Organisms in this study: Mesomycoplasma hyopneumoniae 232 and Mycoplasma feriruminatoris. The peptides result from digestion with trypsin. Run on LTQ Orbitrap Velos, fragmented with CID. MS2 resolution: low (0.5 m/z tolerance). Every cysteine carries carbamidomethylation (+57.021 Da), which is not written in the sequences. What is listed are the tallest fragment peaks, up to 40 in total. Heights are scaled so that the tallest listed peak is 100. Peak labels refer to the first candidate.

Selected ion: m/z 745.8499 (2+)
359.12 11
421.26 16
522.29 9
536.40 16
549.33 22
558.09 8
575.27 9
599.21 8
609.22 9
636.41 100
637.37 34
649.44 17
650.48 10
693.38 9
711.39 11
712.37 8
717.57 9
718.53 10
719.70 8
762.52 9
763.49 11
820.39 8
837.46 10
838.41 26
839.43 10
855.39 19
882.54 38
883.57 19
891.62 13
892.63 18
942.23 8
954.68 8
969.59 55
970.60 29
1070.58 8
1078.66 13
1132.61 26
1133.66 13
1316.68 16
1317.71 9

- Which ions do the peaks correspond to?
  y3 = 421.26; y4 = 549.33; y5 = 636.41; y7 = 882.54; y8 = 969.59; y9 = 1132.61; b3 = 359.12; b4 = 522.29; b5 = 609.22; b7 = 855.39; b8 = 942.23; b9 = 1070.58; b11 = 1316.68; b7-H2O = 837.46; b7-NH3 = 838.41; y5 M+1 = 637.37; b7-NH3 M+1 = 839.43; y7 M+1 = 883.57; y8 M+1 = 970.60; y9 M+1 = 1133.66; b11 M+1 = 1317.71

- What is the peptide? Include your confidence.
  DNEYSFVSQFVR (high)

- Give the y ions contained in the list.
  y3, y4, y5, y7, y8 and y9.

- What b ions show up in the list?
  b3, b4, b5, b7, b8, b9 and b11.